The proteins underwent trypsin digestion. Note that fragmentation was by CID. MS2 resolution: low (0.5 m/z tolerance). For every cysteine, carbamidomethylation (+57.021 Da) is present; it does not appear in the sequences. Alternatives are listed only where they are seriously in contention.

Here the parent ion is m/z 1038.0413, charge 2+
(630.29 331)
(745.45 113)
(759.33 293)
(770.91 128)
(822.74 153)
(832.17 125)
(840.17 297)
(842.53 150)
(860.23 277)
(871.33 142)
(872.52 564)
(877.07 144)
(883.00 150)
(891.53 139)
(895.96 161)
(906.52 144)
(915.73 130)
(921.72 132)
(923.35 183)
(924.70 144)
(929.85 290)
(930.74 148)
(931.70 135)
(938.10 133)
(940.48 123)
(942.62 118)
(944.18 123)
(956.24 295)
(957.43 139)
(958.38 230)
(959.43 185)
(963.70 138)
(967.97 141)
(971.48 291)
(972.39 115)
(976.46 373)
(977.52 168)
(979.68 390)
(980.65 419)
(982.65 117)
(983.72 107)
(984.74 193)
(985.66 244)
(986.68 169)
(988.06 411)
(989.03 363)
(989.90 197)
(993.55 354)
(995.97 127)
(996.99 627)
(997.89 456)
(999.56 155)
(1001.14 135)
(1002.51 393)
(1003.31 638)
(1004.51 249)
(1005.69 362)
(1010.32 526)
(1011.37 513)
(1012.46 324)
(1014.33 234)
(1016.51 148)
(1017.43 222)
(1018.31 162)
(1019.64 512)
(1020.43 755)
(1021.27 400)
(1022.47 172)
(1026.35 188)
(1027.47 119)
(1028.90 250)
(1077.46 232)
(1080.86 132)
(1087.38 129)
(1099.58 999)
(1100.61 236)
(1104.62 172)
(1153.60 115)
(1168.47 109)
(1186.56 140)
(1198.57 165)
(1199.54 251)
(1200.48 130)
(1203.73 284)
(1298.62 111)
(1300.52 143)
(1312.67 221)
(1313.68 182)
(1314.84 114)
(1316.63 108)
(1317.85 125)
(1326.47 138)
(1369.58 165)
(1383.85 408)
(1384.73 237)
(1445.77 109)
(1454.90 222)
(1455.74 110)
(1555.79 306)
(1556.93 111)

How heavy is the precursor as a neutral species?
It is 2074.068 Da, since (m/z − 1.00728) × 2 gives that value.

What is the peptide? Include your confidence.
VAGEYTAANVQVLEALDGVR (confident)

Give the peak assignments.
y10 (1099.58) | y8 (872.52) | y13 (1383.85) | b10 (976.46) | y6 (630.29) | y15 (1555.79) | y7 (759.33) | y9 (971.48) | y13 iso1 (1384.73) | y10 iso1 (1100.61) | y14 (1454.90) | y12 (1312.67) | y12 iso1 (1313.68) | b10 iso1 (977.52) | y11 (1198.57) | b12-NH3 (1186.56) | y9 iso1 (972.39) | y15 iso1 (1556.93) | b13-H2O (1298.62) | y14 iso1 (1455.74) | b14 (1445.77) | b13 (1316.63)

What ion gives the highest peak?
The signal at m/z 1099.58 corresponds to y10, namely the last 10 residues (QVLEALDGVR), charge 1+.